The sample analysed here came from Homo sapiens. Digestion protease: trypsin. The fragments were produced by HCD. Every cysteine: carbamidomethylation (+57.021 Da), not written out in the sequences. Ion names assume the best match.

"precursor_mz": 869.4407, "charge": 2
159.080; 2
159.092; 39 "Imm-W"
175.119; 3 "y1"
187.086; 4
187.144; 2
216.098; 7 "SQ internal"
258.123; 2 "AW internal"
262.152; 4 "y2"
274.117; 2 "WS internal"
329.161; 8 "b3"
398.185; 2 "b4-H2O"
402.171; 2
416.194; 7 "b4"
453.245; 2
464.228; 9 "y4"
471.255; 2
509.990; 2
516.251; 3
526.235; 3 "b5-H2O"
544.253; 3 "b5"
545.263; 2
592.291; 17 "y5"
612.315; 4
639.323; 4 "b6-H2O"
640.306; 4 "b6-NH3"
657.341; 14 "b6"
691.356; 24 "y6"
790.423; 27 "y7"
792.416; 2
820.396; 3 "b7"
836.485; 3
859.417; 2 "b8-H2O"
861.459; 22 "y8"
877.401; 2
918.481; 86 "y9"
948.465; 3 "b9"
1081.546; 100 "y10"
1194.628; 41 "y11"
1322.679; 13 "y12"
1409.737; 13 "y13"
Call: AAWSQLYGAVVQAMSR
Assignment confidence: 99%
Also possible: none in contention
Mods: none
Formula: C77H120N22O22S
Monoisotopic mass: 1736.8668 Da
Matched intensity: 93%
Cleavages seen: 12 of 15
Protein match: Neuroglobin (NGB, Q9NPG2)
Precursor neutral mass: 1736.867 Da